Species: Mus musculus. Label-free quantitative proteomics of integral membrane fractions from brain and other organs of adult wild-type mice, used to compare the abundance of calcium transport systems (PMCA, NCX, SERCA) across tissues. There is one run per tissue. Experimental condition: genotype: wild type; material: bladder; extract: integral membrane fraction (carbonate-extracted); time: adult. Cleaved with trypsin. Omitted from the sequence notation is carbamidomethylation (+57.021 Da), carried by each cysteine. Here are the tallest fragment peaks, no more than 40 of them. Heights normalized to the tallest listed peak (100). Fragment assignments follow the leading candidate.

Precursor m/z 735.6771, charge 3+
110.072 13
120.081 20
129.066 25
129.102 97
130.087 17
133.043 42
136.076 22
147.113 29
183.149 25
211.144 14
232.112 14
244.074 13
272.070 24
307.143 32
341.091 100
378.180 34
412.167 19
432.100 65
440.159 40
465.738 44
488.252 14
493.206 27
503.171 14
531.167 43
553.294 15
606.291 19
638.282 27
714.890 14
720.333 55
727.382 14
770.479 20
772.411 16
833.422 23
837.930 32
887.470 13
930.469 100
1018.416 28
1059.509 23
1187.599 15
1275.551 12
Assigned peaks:
m/z 147.113: y1
m/z 307.143: y2
m/z 378.180: y3
m/z 493.206: y4
m/z 606.291: y5
m/z 720.333: y6
m/z 833.422: y7
m/z 930.469: y8
m/z 465.738: y8(2+)
m/z 1059.509: y9
m/z 1187.599: y10
m/z 714.890: y12(2+)
m/z 772.411: y13(2+)
m/z 837.930: y14(2+)
m/z 887.470: y15(2+)
m/z 272.070: b2
m/z 432.100: b3
m/z 531.167: b4
m/z 1018.416: b8
m/z 1275.551: b10
m/z 638.282: b10(2+)
m/z 129.102: y1-H2O
m/z 130.087: y1-NH3
m/z 244.074: a2
m/z 503.171: a4
m/z 183.149: int. PL-CO
m/z 211.144: int. PL
m/z 488.252: int. MDKL
m/z 553.294: int. PLNLD
m/z 133.043: immonium C(cam)
Putative peptide: (pyro)-QCCVMDKLKEPLNLDACK [0.99]
Theoretical neutral mass: 2204.0098 Da
Bond coverage: 15 of 17
Source protein: Uroplakin-1b (Upk1b, Q9Z2C6)
Order not shown by the fragments: Q1-C2, K7-L8